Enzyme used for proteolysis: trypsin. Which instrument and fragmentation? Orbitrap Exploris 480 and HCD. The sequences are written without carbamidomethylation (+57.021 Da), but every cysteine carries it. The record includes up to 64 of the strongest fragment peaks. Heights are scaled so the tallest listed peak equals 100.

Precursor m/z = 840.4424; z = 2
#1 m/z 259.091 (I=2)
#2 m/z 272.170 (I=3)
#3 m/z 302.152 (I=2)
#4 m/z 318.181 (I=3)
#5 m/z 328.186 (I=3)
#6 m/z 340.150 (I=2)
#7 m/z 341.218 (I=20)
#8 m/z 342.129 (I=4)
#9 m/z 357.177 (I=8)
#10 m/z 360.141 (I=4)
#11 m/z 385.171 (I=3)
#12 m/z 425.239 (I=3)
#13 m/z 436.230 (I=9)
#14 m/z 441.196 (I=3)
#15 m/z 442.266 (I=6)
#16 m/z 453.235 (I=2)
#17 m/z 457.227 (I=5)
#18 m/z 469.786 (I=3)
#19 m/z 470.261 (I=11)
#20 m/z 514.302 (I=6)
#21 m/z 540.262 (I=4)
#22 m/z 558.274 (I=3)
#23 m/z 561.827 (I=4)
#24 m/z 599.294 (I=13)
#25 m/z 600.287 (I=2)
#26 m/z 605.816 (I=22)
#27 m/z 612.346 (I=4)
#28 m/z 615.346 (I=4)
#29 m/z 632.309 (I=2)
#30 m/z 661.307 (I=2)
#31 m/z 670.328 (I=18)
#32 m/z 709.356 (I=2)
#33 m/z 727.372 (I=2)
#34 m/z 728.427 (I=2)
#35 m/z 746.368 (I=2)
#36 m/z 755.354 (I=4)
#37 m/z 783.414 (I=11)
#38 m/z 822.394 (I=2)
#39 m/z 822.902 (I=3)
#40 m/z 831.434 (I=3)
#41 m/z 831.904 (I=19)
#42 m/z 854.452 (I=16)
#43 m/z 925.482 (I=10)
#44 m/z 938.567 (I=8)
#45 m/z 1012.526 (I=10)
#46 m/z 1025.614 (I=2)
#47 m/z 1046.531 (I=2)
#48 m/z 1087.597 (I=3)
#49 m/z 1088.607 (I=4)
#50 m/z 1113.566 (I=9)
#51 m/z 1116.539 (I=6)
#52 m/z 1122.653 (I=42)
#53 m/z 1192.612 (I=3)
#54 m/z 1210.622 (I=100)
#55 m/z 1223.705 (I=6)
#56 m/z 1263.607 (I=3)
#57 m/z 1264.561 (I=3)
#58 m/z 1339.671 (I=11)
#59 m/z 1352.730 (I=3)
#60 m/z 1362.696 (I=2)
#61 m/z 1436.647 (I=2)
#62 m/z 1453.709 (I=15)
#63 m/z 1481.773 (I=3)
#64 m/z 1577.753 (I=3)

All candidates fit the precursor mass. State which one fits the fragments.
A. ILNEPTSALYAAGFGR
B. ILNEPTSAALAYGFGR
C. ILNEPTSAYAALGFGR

B, ILNEPTSAALAYGFGR. The number of matched b and y ions is 12 for A, 14 for B and 12 for C.

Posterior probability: 99%
Peak assignments: 436.230: y4, 599.294: y5, 670.328: y6, 783.414: y7, 854.452: y8, 925.482: y9, 1012.526: y10, 1113.566: y11, 1210.622: y12, 605.816: y12^2, 1339.671: y13, 1453.709: y14, 341.218: b3, 470.261: b4, 1192.612: y12-18, 453.235: b4-17, 442.266: a4, 831.434: precursor-18^2, 357.177: internal LNE
Probable co-eluting peptide: VVEETPSPILTPELR, 2+, precursor 840.46. Ions: 328.186: b3, 457.227: b4, 514.302: y4, 558.274: b5, 615.346: y5, 728.427: y6, 938.567: y8, 1122.653: y10, 1223.705: y11